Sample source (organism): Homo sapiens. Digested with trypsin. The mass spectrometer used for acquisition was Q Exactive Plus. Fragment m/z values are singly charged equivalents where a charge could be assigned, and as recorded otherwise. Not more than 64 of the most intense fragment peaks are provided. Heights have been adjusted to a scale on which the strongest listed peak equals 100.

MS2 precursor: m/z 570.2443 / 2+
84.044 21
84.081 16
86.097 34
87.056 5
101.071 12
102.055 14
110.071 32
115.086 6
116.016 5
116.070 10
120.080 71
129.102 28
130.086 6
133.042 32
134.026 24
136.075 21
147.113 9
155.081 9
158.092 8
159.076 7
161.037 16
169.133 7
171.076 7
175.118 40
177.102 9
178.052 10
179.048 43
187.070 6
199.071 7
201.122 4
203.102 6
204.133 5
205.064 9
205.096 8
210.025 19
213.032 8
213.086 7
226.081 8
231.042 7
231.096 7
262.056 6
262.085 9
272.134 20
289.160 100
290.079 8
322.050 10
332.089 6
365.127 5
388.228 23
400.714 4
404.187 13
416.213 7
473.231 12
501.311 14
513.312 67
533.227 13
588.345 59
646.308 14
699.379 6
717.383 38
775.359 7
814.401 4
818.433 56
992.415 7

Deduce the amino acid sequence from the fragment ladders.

Charge 2+ and m/z 570.2443 put the neutral mass of the precursor at 1138.474 Da.

y series, reading in from the C-terminus, initial value water plus a proton (19.018):
y1 175.118: +156.100 = R
y2 289.160: +114.042 = N
y3 404.187: +115.027 = a gap consistent with D
y4 533.227: +129.040 = E
y5 646.308: +113.081 = L/I
y6 775.359: +129.051 = E
y8 992.415: +217.056 = possibly C(+57.02) + G
From the final y ion to the whole peptide (MH+): 147.07 = F

With a proton (1.007) as the starting point, the b ladder from the N-terminus reads:
b2 205.096: +204.089 = possibly F + G
b3 365.127: +160.031 = C(+57.02)

The complement of y 992.415 lies 57.02 from b 205.096: G

Sequence with mass gaps: FGC[+57.0215]ELE[115.027 Da]NR. Leu and Ile weigh the same, so both are written L.

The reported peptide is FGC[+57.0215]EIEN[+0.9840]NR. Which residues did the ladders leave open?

115.027: N[+0.9840], 115.027 by calculation
Peptide mass: 1138.471 Da (calculated).

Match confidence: very high
Identified fragments: 84.044 = E-H2O immonium; 86.097 = L/I immonium; 87.056 = N immonium; 102.055 = E immonium; 120.080 = F immonium; 133.042 = C(cam) immonium; 158.092 = y1-NH3; 175.118 = y1; 177.102 = a2; 205.096 = b2; 272.134 = y2-NH3; 289.160 = y2; 365.127 = b3; 404.187 = y3; 533.227 = y4; 646.308 = y5; 775.359 = y6; 992.415 = y8